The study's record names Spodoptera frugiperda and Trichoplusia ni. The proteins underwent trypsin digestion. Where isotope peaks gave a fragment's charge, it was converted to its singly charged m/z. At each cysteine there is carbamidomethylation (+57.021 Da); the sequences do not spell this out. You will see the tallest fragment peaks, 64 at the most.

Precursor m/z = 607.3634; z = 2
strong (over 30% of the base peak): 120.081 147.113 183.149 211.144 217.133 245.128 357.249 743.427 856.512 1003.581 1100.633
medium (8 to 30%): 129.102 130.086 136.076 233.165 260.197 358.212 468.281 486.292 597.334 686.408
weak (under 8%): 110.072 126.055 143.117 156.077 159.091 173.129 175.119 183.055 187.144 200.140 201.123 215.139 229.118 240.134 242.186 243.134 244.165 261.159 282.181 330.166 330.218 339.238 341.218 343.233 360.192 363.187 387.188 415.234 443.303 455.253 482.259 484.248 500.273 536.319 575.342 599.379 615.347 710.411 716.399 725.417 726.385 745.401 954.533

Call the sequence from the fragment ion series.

The precursor ion (m/z 607.3634, charge 2+) has a neutral mass of 1212.712 Da.

In the y series, reading runs from the C-terminus and begins at water plus a proton (19.018):
y1 147.113: +128.095 = K
y2 260.197: +113.084 = L/I
y3 357.249: +97.052 = P
y4 486.292: +129.043 = E
y5 599.379: +113.087 = L/I
y6 686.408: +87.029 = S
y7 743.427: +57.019 = G
y8 856.512: +113.085 = L/I
y9 1003.581: +147.069 = F
y10 1100.633: +97.052 = P
Beyond the last y ion, up to the whole peptide (MH+): 113.09 = L/I

b series from the N-terminal end, starting value H+ (1.007):
b2 211.144: +210.137 = a gap that could be L/I + P
b3 358.212: +147.068 = F
b 615.347: +257.135 = a gap that could be A + W, or E + K, or R + T
b 954.533: +339.186 = an unresolved gap
From the final b ion to the full peptide (MH+, water subtracted): 241.18 = a gap that could be K + L/I

The matched sequence, IPFLGSLEPLK, has a theoretical mass of 1212.712 Da. Note that the steps do not separate L from I.

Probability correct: 0.99
Explained peaks:
mz,ion
120.081,imm F
129.102,y1-H2O
130.086,y1-NH3
147.113,y1
173.129,int SL-CO
183.149,a2
201.123,int SL
211.144,b2
215.139,int LE-CO
217.133,int PF-CO
233.165,int FL-CO
242.186,y2-H2O
243.134,int LE
245.128,int PF
260.197,y2
261.159,int FL
330.166,int SLE
330.218,a3
339.238,y3-H2O
357.249,y3
358.212,b3
387.188,int GSLE
415.234,int PFLG
468.281,y4-H2O
486.292,y4
597.334,b6-H2O
599.379,y5
615.347,b6
686.408,y6
725.417,y7-H2O
743.427,y7
856.512,y8
954.533,b9
1003.581,y9
1100.633,y10